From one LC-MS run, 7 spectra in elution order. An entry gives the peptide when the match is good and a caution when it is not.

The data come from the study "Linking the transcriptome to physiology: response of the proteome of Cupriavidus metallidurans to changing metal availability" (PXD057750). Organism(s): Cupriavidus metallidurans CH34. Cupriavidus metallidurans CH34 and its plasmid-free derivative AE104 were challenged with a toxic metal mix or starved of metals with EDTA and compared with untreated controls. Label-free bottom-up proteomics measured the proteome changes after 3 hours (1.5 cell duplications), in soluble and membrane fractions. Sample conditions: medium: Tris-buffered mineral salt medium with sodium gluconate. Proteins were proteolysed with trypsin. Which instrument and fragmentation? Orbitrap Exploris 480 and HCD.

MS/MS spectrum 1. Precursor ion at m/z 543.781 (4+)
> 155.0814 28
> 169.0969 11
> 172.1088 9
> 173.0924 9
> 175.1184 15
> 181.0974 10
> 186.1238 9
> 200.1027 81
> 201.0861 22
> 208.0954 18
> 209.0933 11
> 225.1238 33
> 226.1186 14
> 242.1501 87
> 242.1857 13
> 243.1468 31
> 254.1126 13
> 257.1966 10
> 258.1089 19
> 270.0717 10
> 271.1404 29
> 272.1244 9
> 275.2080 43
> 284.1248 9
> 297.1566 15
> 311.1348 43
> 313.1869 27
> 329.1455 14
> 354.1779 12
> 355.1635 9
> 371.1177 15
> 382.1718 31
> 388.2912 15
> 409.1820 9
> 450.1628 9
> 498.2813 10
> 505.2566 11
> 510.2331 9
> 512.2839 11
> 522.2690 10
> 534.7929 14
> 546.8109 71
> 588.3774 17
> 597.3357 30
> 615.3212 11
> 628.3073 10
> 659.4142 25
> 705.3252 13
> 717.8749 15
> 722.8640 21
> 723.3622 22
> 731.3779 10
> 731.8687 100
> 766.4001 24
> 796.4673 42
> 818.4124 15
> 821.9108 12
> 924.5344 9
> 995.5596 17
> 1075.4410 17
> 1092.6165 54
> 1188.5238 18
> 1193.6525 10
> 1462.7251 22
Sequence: LQAAGAEPSGN(-17.03)TPAQHAAEIKK
Reliability: 70%
Competing matches: something else 30%
Peaks accounted for: 242.1501 is b2, 200.1027 is int. AAG, 546.8109 is y10 2+, 1092.6165 is y10, 275.2080 is y2, 796.4673 is y7, 225.1238 is b2-NH3, 597.3357 is y11 2+, 271.1404 is int. QAA, 313.1869 is b3, 659.4142 is y6, 766.4001 is y15 2+, 258.1089 is int. GAE, 995.5596 is y9, 588.3774 is y5, 388.2912 is y3, 297.1566 is int. PAQ, 717.8749 is y14 2+, 329.1455 is int. AGAE, 254.1126 is int. AAE-H2O, 821.9108 is y16-H2O 2+, 512.2839 is b6, 498.2813 is y9 2+, 257.1966 is y2-H2O, 1193.6525 is y11, 355.1635 is int. GAEP, 409.1820 is int. HAAE, 272.1244 is int. AAE, 924.5344 is y8

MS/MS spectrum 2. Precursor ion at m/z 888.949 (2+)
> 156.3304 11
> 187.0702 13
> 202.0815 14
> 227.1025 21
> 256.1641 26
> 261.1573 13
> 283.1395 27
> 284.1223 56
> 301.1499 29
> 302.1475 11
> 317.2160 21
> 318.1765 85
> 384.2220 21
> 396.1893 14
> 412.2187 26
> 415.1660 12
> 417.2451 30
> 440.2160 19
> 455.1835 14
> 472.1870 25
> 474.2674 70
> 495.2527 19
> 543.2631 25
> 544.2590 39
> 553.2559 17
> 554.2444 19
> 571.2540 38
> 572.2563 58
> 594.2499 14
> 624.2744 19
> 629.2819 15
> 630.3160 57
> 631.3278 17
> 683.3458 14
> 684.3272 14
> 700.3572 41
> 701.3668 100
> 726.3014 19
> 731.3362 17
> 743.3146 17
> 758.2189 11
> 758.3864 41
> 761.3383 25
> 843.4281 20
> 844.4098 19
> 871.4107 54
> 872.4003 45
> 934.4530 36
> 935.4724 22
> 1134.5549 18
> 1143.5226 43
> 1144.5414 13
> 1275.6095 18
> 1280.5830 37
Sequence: AAIAGLHGENPDQ(+0.98)NAGIK
Reliability: 40%
Competing matches: AAIAGLHGENPDQN(+0.98)AGIK 25%; something else 35%
Peaks accounted for for the first candidate: 572.2563 is y11 2+, 1143.5226 is y11, 1280.5830 is y12, 256.1641 is b3, 317.2160 is y3, 384.2220 is b5, 843.4281 is y8, 844.4098 is y17-H2O 2+, 631.3278 is y6

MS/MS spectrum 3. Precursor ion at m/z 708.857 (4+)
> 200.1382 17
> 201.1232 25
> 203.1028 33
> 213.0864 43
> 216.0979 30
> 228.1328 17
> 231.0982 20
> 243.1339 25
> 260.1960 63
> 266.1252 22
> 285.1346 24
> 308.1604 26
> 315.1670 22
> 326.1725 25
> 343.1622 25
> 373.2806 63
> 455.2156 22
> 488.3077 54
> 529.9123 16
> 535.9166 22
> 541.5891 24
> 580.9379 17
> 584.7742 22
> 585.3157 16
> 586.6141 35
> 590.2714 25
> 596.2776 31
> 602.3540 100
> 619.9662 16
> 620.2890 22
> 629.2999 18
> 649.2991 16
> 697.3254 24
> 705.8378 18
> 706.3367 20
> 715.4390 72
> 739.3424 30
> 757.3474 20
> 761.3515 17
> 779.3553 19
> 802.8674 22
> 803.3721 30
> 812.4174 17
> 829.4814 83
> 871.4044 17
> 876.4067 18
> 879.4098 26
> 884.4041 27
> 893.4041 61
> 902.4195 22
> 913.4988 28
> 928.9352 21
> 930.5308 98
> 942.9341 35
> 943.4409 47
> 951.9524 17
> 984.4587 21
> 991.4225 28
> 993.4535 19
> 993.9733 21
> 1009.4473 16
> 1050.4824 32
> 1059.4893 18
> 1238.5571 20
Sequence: ETLEFHHDKHHQTYVTNLNN(+0.98)LIK
Reliability: 98%
Peaks accounted for: 602.3540 is y5, 930.5308 is y8, 829.4814 is y7, 715.4390 is y6, 260.1960 is y2, 373.2806 is y3, 893.4041 is b14-H2O 2+, 488.3077 is y4, 943.4409 is b15-NH3 2+, 213.0864 is b2-H2O, 942.9341 is b15-H2O 2+, 203.1028 is a2, 1050.4824 is b17-H2O 2+, 216.0979 is int. TN, 739.3424 is b6-H2O, 991.4225 is b8-H2O, 913.4988 is y8-NH3, 326.1725 is b3-H2O, 343.1622 is int. LNN(+0.98), 201.1232 is int. VT, 243.1339 is int. LE, 697.3254 is b11-H2O 2+, 285.1346 is int. FH, 266.1252 is int. HQ, 902.4195 is b14 2+, 315.1670 is int. VTN, 455.2156 is b4-H2O, 620.2890 is b5, 993.9733 is b16-NH3 2+, 231.0982 is b2, 757.3474 is b6, 706.3367 is b11 2+, 993.4535 is b16-H2O 2+, 1059.4893 is b17 2+, 876.4067 is b7-H2O, 951.9524 is b15 2+, 761.3515 is b12-H2O 2+, 585.3157 is y5-NH3, 1009.4473 is b8

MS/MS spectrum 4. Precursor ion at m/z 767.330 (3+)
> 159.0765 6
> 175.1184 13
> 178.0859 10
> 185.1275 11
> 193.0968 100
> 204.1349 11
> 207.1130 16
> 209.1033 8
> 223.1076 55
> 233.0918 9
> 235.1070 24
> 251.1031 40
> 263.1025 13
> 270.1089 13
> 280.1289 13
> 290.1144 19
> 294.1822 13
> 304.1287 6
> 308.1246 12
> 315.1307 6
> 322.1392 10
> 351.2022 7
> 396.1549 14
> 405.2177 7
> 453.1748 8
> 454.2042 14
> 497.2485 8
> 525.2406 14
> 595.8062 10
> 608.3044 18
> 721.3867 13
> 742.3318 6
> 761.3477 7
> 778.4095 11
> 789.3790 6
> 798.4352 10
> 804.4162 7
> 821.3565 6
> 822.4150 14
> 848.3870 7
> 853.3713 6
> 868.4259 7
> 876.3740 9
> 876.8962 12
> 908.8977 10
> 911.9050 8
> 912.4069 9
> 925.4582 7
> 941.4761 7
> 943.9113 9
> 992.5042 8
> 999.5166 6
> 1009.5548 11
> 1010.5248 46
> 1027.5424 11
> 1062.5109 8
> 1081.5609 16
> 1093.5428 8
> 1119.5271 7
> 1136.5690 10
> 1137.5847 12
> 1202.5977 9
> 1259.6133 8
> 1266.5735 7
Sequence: YSYASSGTC(+57.02)GFGH(+57.02)M(+15.99)LGEQFK
Reliability: 75%
Competing matches: something else 25%
Peaks accounted for: 223.1076 is a2, 251.1031 is b2, 608.3044 is y5, 396.1549 is b3-H2O, 721.3867 is y6, 294.1822 is y2, 322.1392 is int. SYA, 1202.5977 is y10-CH4SO, 943.9113 is y17 2+, 233.0918 is b2-H2O, 1062.5109 is y8, 1259.6133 is y11-CH4SO, 868.4259 is y7, 1119.5271 is y9, 405.2177 is y3-NH3, 742.3318 is y12 2+, 821.3565 is y14 2+, 315.1307 is int. GEQ, 304.1287 is int. SYA-H2O

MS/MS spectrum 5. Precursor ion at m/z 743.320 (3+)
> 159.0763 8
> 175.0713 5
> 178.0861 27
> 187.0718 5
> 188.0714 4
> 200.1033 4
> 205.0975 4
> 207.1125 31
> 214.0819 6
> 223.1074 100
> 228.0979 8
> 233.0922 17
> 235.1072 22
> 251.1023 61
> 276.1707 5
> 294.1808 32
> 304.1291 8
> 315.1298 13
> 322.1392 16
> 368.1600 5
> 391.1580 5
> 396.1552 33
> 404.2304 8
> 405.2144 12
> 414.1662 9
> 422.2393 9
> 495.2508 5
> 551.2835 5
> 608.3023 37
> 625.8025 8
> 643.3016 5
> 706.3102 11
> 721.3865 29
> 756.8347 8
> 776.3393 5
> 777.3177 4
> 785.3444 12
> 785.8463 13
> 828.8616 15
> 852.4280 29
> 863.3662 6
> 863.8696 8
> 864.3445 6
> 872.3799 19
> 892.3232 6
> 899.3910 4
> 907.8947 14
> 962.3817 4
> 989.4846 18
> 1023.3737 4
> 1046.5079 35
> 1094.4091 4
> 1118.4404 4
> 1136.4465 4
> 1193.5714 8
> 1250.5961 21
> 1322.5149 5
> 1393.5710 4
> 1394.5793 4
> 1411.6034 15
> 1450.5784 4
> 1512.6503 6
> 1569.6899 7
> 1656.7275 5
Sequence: no peptide assigned

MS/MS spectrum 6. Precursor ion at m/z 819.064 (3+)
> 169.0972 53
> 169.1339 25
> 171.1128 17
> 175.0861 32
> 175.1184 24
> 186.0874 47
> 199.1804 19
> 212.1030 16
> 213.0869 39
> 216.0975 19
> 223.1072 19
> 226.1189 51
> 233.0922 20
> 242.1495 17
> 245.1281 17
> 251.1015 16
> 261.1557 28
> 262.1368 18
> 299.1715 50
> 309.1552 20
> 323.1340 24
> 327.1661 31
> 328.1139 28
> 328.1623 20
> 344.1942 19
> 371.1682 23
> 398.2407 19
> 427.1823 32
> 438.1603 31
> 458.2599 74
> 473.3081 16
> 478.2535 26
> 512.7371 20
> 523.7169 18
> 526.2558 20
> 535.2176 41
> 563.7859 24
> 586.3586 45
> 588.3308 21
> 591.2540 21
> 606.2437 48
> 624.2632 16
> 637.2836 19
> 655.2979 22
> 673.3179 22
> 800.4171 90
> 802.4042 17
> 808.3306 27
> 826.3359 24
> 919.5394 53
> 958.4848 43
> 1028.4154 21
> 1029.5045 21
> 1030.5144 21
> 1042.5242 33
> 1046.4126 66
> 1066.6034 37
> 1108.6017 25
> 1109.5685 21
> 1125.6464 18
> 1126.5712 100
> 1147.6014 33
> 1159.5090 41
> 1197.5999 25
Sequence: EPNDPAW(+15.99)YGLVAPAGTPDDVINK
Reliability: 75%
Competing matches: something else 25%
Peaks accounted for: 1126.5712 is y11, 800.4171 is y7, 1046.4126 is b9, 226.1189 is int. PAG, 606.2437 is b6-H2O, 958.4848 is y9, 1159.5090 is b10, 535.2176 is b5-H2O, 427.1823 is int. PDDV, 327.1661 is int. PAGT, 438.1603 is b4-H2O, 261.1557 is y2, 328.1139 is int. PDD, 808.3306 is b7-H2O, 1197.5999 is y12, 826.3359 is b7, 563.7859 is y11 2+, 323.1340 is b3-H2O, 371.1682 is int. PAW(+15.99), 588.3308 is y5, 1030.5144 is y10 isotope, 1109.5685 is y11-NH3, 591.2540 is int. PAW(+15.99)YG, 1028.4154 is b9-H2O, 1029.5045 is y10, 624.2632 is b6, 473.3081 is y4

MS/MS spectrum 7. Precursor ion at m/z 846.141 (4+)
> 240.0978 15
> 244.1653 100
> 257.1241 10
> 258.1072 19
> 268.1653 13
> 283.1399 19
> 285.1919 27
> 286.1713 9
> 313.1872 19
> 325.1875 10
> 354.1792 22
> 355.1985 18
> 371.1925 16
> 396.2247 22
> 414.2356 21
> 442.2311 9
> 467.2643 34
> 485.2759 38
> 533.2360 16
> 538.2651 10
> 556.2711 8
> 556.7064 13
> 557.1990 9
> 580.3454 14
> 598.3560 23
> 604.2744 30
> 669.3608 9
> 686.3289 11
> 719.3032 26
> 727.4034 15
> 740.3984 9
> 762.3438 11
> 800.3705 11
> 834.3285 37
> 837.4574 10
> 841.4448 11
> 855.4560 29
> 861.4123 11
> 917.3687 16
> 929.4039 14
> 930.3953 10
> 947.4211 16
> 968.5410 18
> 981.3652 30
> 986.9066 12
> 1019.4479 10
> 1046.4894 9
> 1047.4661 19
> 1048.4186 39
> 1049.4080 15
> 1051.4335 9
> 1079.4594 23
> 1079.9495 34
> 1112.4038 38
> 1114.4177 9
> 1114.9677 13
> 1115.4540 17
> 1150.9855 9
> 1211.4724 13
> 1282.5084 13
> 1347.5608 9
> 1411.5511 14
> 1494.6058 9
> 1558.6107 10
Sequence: AGALTAIEQINAAGGAN(+0.98)GNKFEAVMM(+15.99)DDAC(+57.02)EPK
Reliability: 95%
Peaks accounted for: 244.1653 is y2, 1112.4038 is y9, 485.2759 is b6, 834.3285 is y7, 467.2643 is b6-H2O, 981.3652 is y8, 604.2744 is y5, 855.4560 is b9, 285.1919 is a4, 719.3032 is y6, 598.3560 is b7, 396.2247 is b5-H2O, 414.2356 is b5, 258.1072 is int. EQ, 313.1872 is b4, 355.1985 is y3-H2O, 968.5410 is b10, 533.2360 is y4, 917.3687 is y8-CH4SO, 371.1925 is int. IEQ, 240.0978 is int. EQ-H2O, 727.4034 is b8, 1411.5511 is y12, 580.3454 is b7-H2O, 1282.5084 is y11, 556.7064 is y9 2+, 1211.4724 is y10, 1114.9677 is y21 2+, 986.9066 is y17 2+, 1558.6107 is y13, 257.1241 is int. NAA, 442.2311 is int. AIEQ, 1347.5608 is y12-CH4SO